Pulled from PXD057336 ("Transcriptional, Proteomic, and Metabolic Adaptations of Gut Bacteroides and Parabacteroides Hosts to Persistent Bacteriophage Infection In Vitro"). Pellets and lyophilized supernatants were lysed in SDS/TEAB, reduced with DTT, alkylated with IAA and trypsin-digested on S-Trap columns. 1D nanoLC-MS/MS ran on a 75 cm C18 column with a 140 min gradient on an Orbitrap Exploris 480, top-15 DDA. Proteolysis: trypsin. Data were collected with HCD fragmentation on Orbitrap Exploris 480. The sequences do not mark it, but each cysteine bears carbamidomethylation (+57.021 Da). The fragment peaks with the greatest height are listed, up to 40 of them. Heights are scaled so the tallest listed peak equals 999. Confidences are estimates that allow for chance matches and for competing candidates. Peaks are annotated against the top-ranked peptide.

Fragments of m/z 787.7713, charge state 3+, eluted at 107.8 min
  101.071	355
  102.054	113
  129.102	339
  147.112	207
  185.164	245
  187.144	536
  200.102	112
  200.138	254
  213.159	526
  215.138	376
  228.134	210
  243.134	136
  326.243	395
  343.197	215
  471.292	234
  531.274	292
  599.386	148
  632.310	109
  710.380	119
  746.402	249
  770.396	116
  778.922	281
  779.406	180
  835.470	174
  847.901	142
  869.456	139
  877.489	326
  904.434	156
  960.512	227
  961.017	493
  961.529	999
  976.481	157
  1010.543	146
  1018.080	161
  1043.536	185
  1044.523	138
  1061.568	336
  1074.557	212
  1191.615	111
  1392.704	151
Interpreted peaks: 147.11: y1 | 471.29: y4 | 599.39: y5 | 778.92: y14^2 | 835.47: y15^2 | 960.51: y17^2 | 215.14: b2 | 343.20: b3 | 129.10: y1-H2O | 976.48: b9-NH3 | 187.14: a2 | 101.07: imm. Q | 102.05: imm. E | 961.02: y17^2 13C
Candidates, best first: {"TLQVSYIGMQTQEVAIKPNLK": 0.90}
Modifications: none; Elemental formula: C105H177N27O32S; Mass error: +6.2 ppm; Intensity explained: 39%; Neutral mass: 2360.292 Da; Stretches of unproven order: T1-L2, S5-Y6, G8-I16, P18-L20